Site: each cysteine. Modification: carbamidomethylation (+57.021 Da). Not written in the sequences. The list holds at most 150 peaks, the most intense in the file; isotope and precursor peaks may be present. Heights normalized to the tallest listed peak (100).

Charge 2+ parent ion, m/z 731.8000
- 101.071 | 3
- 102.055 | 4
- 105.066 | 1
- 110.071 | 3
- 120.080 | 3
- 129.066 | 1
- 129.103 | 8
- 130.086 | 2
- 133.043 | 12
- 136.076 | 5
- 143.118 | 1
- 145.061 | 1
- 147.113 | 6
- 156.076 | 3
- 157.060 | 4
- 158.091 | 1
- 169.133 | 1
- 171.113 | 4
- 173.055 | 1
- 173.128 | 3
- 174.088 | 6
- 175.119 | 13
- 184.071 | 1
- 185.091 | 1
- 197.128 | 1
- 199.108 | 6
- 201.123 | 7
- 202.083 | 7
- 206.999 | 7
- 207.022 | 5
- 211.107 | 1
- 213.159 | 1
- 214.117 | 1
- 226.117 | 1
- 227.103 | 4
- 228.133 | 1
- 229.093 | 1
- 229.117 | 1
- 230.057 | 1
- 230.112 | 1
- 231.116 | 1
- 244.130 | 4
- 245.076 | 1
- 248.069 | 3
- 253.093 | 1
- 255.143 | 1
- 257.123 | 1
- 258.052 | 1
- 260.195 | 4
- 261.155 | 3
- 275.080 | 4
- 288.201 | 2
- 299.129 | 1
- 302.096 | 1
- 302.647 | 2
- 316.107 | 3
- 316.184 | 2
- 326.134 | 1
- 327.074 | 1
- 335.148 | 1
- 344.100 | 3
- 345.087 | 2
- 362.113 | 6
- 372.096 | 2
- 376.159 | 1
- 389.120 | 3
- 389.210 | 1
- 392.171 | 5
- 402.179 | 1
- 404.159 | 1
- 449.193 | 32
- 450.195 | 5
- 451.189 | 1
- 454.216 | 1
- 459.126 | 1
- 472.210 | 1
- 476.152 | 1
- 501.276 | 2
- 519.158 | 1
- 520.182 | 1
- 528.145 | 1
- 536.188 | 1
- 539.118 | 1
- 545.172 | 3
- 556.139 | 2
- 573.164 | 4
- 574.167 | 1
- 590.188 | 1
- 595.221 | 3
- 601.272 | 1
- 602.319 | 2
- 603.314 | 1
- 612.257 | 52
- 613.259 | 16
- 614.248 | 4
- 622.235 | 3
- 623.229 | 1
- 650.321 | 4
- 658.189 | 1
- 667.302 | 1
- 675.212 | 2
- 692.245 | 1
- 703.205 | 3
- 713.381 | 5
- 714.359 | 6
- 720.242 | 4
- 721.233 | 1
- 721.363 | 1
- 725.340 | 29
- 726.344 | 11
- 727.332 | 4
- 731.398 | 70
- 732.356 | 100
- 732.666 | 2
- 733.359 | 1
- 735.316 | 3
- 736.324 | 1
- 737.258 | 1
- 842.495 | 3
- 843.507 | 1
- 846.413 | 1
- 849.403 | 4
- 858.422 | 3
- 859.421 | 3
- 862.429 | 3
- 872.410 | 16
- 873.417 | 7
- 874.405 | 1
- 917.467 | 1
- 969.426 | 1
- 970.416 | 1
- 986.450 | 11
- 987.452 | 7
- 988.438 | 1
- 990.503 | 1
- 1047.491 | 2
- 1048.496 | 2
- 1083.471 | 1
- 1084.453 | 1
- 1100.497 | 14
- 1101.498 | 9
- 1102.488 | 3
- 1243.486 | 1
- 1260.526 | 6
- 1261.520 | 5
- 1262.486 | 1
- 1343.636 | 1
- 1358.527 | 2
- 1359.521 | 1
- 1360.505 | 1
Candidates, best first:
1. NSCNNFIYGGCR at M+1 (prob. 0.90)
From protein: Kunitz-type protease inhibitor 2 (SPINT2, O43291)
Organism: Homo sapiens
Precursor neutral mass: 1461.585 Da (M+1 peak)
Order not fixed by the main ion series: N1-S2
Ion assignments:
F immonium: 120.080
C(cam) immonium: 133.043
Y immonium: 136.076
y(1)-NH3+: 158.091
a(2)+: 174.088
y(1)+: 175.119
b(2)-H2O+: 184.071
b(2)+: 202.083
int. NN: 229.093
int. SC-H2O: 230.057
int. SC: 248.069
int. CN: 275.080
y(2)+: 335.148
b(3)-H2O+: 344.100
b(3)-NH3+: 345.087
b(3)+: 362.113
int. NNF: 376.159
y(3)+: 392.171
y(4)+: 449.193
y(4)+ M+1: 450.195
b(4)-NH3+: 459.126
b(4)+: 476.152
y(5)+: 612.257
y(5)+ M+1: 613.259
b(6)-NH3+: 720.242
y(6)+: 725.340
y(6)+ M+1: 726.344
y(7)+: 872.410
y(7)+ M+1: 873.417
y(8)-NH3+: 969.426
y(8)+: 986.450
y(8)+ M+1: 987.452
y(9)-NH3+: 1083.471
y(9)+: 1100.497
y(9)+ M+1: 1101.498
y(10)+: 1260.526
y(10)+ M+1: 1261.520

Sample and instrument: Organism(s): Homo sapiens. Digestion was done with trypsin. The fragmentation method was HCD.